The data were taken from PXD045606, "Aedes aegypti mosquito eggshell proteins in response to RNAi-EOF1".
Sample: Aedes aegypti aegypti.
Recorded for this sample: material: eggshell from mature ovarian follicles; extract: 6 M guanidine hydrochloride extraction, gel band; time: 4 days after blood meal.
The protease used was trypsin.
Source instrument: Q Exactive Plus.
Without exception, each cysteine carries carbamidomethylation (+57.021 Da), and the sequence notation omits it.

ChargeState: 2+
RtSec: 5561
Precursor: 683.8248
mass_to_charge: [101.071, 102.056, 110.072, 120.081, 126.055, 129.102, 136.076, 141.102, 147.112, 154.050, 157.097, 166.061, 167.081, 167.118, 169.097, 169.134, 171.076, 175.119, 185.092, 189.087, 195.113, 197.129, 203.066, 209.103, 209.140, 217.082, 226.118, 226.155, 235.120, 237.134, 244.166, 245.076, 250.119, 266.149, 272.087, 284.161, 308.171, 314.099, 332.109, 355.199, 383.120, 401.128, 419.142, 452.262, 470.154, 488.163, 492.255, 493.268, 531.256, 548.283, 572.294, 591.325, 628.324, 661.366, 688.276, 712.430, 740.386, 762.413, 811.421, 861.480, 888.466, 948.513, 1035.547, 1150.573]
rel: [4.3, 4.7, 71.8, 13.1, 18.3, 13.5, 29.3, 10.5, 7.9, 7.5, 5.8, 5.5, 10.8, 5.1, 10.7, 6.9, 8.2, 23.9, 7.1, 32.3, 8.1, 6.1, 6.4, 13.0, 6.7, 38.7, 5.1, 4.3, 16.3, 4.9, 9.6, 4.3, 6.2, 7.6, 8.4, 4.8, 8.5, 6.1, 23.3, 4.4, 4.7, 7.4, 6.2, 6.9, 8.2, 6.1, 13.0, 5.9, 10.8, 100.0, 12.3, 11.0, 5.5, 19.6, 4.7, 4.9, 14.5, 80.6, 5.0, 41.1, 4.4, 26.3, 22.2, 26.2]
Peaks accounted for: y1+ +R at 175.119, y4+ +PFE at 548.283, y5+ +I at 661.366, y6+ +T at 762.413, y7+ +V at 861.480, y8+ +S at 948.513, y9+ +S at 1035.547, y10+ +D at 1150.573, b2+ +SE at 217.082, b3+ +D at 332.109, b4+ +S at 419.142, y4-NH3+ at 531.256, b3-H2O+ at 314.099, b4-H2O+ at 401.128, b5-H2O+ at 488.163, b7-H2O+ at 688.276, a2+ at 189.087, int. DS at 203.066, int. ED at 245.076, immonium E at 102.056, immonium F at 120.081
Suggested sequence: SEDSSVTIPFER
Estimated confidence: 99%
Modified residues: none; Chemical formula: C58H91N15O23; Calculated monoisotopic mass: 1365.6412 Da; Error: -4.5 ppm; Matched intensity: 54%; Bonds covered: 8 of 11; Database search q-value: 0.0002; Order not shown by the fragments: S1-E2, P9-E11